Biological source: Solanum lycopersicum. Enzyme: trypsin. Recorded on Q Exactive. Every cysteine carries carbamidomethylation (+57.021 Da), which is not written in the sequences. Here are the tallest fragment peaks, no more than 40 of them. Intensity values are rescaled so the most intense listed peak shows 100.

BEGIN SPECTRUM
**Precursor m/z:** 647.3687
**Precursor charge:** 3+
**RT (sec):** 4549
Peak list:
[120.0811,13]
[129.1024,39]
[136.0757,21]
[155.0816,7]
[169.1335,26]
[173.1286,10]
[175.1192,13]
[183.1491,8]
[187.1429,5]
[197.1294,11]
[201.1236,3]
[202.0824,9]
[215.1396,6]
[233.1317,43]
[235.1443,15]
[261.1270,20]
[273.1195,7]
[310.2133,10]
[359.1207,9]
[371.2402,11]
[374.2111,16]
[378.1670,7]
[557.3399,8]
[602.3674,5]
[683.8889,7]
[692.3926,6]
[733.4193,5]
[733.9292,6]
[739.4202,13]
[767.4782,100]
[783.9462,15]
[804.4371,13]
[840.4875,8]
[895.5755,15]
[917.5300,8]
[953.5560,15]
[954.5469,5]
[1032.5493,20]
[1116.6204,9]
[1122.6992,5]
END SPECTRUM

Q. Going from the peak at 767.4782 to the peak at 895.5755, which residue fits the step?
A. Measured gap 128.0973 versus residue mass 128.0950: a match to lysine (K).

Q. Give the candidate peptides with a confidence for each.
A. M[Oxidation]LLTVDENLKPLSVPVR
Confidence: near certain

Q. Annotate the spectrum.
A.
y1: 175.1192
y3: 371.2402
y5: 557.3399
y7: 767.4782
y8: 895.5755
y10: 1122.6992
y12(2+): 683.8889
y13(2+): 733.4193
y14(2+): 783.9462
y15(2+): 840.4875
b2: 261.1270
b3: 374.2111
b2-64: 197.1294
b3-64: 310.2133
a2: 233.1317
internal TV-28: 173.1286
internal LT-28: 187.1429
internal TV: 201.1236
internal LT: 215.1396
internal DEN: 359.1207

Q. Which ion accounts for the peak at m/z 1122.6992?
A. The peak at m/z 1122.6992 is y10: the last 10 residues (NLKPLSVPVR), charge 1+.